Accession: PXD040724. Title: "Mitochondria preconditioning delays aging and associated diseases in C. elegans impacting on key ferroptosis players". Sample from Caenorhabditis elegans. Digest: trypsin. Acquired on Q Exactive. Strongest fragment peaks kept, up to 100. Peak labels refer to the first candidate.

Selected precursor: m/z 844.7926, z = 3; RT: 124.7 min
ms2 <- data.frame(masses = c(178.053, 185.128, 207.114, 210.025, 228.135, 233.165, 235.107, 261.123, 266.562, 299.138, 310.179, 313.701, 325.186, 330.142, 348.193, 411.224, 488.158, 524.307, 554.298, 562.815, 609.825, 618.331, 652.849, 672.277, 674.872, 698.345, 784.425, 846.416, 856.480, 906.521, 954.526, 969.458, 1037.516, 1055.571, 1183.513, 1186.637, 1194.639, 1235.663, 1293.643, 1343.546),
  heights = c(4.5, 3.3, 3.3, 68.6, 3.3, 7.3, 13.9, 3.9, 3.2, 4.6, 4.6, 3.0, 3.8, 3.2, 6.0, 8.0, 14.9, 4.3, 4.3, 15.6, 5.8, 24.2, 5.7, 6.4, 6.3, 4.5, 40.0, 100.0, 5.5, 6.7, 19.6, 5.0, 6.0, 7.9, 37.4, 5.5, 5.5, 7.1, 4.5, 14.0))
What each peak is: y2 +YK = 310.179 | y3 +T = 411.224 | y4 +I = 524.307 | y6 +PY = 784.425 | y8 +GL = 954.526 | y9 +T = 1055.571 | b7 = 906.521 | b9(2+) +SN = 554.298 | b10 +Q = 1235.663 | b10(2+) = 618.331 | b11(2+) +I = 674.872 | b10-NH3(2+) = 609.825 | int(SNQ) = 330.142
Peptide: KLWEHIVSNQIETGLPYITYK
ID confidence: 99%
Modified residues: none | Precursor mass error: +5.4 ppm | Intensity explained: 28% | Neutral mass: 2531.356 Da | Residues the ladder does not order: K1-V7, S8-N9, G14-L15, P16-Y17, Y20-K21